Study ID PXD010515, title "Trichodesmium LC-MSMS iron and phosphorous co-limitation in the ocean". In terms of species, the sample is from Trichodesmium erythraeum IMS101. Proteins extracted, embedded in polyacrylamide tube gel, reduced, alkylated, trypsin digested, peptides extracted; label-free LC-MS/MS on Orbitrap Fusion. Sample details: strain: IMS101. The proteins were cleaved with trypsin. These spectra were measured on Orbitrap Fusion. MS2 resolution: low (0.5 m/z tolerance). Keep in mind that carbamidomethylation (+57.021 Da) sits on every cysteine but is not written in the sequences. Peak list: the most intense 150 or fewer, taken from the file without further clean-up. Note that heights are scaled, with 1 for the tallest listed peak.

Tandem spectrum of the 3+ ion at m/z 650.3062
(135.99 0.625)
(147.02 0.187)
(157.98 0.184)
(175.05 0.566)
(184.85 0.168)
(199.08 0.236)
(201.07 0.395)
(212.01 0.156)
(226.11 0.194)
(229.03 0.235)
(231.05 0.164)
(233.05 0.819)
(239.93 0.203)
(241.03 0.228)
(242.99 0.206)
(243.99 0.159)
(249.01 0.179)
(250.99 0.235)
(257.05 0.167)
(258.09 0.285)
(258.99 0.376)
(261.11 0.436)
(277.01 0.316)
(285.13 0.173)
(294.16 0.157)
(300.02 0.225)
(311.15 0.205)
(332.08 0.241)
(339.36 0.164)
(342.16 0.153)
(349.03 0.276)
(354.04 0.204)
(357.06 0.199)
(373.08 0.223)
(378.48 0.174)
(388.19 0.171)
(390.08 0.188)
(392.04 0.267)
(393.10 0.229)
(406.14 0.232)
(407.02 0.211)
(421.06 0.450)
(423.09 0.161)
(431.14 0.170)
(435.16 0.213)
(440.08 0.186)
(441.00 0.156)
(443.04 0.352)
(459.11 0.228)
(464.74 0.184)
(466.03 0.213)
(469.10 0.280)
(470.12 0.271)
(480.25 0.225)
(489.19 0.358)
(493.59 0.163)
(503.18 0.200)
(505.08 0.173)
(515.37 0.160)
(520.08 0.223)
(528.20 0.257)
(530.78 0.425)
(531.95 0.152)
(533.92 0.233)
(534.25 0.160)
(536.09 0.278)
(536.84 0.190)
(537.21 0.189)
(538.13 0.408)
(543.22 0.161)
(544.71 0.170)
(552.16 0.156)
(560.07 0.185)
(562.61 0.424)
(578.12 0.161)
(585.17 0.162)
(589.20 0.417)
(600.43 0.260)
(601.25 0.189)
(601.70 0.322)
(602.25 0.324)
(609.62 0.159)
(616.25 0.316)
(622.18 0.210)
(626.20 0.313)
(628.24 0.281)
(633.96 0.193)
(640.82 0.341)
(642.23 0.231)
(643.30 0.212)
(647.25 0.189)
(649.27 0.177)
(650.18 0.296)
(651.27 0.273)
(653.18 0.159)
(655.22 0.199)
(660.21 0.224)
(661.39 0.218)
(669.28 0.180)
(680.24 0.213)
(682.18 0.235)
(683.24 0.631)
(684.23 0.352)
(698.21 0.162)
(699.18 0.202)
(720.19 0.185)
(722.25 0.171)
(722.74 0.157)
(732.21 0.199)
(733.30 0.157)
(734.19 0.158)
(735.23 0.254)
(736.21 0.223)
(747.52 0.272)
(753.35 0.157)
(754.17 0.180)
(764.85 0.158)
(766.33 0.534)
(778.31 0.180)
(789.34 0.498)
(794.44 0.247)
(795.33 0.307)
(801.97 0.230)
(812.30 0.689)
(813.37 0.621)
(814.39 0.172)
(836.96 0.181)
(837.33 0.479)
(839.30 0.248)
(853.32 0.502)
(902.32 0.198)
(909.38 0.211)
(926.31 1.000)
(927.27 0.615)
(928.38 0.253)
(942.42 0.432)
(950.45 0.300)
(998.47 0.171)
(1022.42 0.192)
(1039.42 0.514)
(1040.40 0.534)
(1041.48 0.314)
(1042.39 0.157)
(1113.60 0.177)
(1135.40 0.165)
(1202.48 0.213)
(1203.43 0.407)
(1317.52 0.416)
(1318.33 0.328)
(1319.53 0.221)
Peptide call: LFEEIDYINEGHNAER (confident, 99%)
Elemental formula: C85H125N23O30 | Monoisotopic mass: 1947.8963 Da | Error: +0.3 ppm | Matched intensity: 21% | Bond coverage: 11 of 15 | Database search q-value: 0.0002 | From protein: ABC-1 (Tery_2512, Q111V6) | Taxon: Trichodesmium erythraeum | Observed mass: 1947.897 Da | Order not fixed by the main ion series: L1-F2, E4-I5, N13-E15
Peak annotations: 135.99 is imm Y | 175.05 is y1 | 233.05 is a2 | 261.11 is b2 | 390.08 is b3 | 489.19 is y4 | 602.25 is y10++ | 626.20 is y5 | 633.96 is b10++ | 683.24 is y6 | 684.23 is y6 M+1 | 812.30 is y7 | 926.31 is y8 | 927.27 is y8 M+1 | 1039.42 is y9 | 1202.48 is y10 | 1317.52 is y11 | 1318.33 is y11 M+1